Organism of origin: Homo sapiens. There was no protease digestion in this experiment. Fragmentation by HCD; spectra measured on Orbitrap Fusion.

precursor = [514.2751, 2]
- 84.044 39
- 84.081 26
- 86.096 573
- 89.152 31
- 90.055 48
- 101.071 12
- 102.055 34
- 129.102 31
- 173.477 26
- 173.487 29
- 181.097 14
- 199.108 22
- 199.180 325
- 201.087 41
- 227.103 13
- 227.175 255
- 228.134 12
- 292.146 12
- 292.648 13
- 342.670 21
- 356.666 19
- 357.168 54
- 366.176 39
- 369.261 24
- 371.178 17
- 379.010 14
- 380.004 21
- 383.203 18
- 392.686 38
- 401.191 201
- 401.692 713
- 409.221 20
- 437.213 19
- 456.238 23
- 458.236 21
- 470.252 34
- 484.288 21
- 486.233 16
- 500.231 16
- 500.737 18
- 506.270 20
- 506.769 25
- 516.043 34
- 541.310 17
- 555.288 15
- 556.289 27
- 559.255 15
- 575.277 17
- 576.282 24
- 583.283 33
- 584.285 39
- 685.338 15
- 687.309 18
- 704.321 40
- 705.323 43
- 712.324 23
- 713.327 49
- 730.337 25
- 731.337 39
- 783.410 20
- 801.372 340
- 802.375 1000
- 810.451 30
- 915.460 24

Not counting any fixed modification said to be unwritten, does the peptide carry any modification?
No.

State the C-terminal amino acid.
The residue is alanine (A).

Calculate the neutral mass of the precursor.
In daltons, 1026.536, from (m/z − 1.00728) × 2.

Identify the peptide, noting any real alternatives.
1. ILPERAEEA	95%

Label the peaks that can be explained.
86.096: immonium L/I, 801.372: y7, 199.180: a2, 227.175: b2, 401.191: y7^2+, 90.055: y1, 201.087: y2-H2O, 704.321: y6, 84.044: immonium E-H2O, 102.055: immonium E, 583.283: internal PERAE, 712.324: internal PERAEE, 383.203: internal PER, 575.277: y5, 486.233: internal ERAE

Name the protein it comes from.
Alpha-endosulfine (ENSA, O43768), residues 27 to 35.

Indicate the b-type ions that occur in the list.
b2.